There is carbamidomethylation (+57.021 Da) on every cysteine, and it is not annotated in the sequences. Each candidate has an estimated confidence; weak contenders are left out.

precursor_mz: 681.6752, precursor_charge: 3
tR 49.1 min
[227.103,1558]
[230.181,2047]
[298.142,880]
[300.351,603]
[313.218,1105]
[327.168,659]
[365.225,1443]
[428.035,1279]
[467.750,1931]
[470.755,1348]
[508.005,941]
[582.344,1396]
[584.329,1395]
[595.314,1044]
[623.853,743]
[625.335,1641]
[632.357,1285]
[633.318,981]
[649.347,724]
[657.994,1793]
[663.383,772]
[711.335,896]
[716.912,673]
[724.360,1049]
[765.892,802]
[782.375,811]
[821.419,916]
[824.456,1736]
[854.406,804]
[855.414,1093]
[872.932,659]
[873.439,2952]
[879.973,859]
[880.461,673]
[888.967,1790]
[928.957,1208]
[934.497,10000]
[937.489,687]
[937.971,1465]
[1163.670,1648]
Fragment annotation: internal PE = 227.103, internal PK[Label:2H(4)] = 230.181, b3+ = 298.142, y3+ = 365.225, y8++ = 467.750, y10++ = 582.344, y5+ = 595.314, y11-H3PO4++ = 623.853, y17+++ = 657.994, y13-H3PO4++ = 716.912, y6+ = 724.360, y13++ = 765.892, b8-H3PO4+ = 782.375, y14-NH3++ = 821.419, y15-H3PO4++ = 824.456, y15++ = 873.439, y16-H3PO4++ = 888.967, y16-H2O++ = 928.957, y8+ = 934.497, y17-H3PO4++ = 937.489, y16++ = 937.971, y10+ = 1163.670
Top hit: APESQSVT[Phospho]PK[Label:2H(4)]PLETEPSR[Label:13C(6)]
Confidence: favoured
Not ruled out: APESQS[Phospho]VTPK[Label:2H(4)]PLETEPSR[Label:13C(6)], outside chance
Organism: Homo sapiens
Measured neutral mass: 2042.004 Da

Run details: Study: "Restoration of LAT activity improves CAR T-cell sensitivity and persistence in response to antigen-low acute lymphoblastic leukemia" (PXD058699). The biological material was derived from Homo sapiens. Sample details: strain: Jurkat (CD22BBz CAR clone) co-incubated with NALM6; material: cells; time: 15 min co-incubation; extract: phosphopeptides (TiO2 and Fe-NTA enrichment); fraction: high pH fraction 11. Cleavage enzyme: trypsin. Fragment spectra were generated by HCD and measured on Q Exactive HF-X.